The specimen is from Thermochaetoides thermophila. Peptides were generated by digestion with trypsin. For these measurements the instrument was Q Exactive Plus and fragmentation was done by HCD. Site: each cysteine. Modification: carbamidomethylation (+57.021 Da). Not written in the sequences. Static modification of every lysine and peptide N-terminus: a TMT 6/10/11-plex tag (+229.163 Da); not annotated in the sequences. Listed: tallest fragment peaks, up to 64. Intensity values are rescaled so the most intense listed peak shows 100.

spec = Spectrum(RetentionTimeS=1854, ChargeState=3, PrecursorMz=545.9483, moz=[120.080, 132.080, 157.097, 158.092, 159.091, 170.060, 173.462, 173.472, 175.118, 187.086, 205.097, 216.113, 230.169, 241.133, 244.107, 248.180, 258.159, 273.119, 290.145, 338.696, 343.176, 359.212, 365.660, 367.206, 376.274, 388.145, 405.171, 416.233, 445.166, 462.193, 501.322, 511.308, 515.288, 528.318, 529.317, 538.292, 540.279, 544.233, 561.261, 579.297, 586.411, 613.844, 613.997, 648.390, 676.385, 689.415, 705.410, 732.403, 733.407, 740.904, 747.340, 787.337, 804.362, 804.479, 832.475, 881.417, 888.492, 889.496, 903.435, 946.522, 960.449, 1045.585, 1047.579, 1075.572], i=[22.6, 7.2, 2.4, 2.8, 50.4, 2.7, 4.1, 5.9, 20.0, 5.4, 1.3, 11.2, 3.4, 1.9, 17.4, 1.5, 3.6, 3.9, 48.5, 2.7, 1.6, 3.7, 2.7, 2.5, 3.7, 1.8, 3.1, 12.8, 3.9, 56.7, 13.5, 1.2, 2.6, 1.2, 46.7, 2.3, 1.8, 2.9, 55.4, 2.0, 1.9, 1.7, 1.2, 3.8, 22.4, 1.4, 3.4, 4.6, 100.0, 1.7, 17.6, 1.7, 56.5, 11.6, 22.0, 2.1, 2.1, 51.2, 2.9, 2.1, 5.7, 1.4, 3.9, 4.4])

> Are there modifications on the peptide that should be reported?
Modifications to report: none.

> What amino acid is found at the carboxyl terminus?
It is arginine (R).

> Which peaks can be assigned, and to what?
175.118 -> y1 +R | 290.145 -> y2 +D | 405.171 -> y3 +D | 462.193 -> y4 +G | 561.261 -> y5 +V | 747.340 -> y6 +W | 804.362 -> y7 +G | 903.435 -> y8 +V | 960.449 -> y9 +G | 359.212 -> b1 +E | 416.233 -> b2 +G | 529.317 -> b3 +I | 676.385 -> b4 +F | 733.407 -> b5 +G | 832.475 -> b6 +V | 889.496 -> b7 +G | 1075.572 -> b8 +W | 158.092 -> y1-17 | 273.119 -> y2-17 | 388.145 -> y3-17 | 445.166 -> y4-17 | 544.233 -> y5-17 | 365.660 -> y6-17^2+ | 787.337 -> y7-17 | 511.308 -> b3-18 | 501.322 -> a3 | 648.390 -> a4 | 705.410 -> a5 | 804.479 -> a6 | 1047.579 -> a8 | 157.097 -> internal-GV | 205.097 -> internal-FG | 216.113 -> internal-GW-28 | 244.107 -> internal-GW | 343.176 -> internal-VGW | 120.080 -> imm(F) | 159.091 -> imm(W) | 230.169 -> whole tag

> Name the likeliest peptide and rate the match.
EGIFGVGWVGDDR (99%)

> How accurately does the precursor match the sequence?
Theoretical m/z = 545.9491, thus error = -1.5 ppm.

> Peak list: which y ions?
y1, y2, y3, y4, y5, y6, y7, y8 and y9.

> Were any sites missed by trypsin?
Missed cleavages: none.

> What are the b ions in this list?
b1, b2, b3, b4, b5, b6, b7 and b8.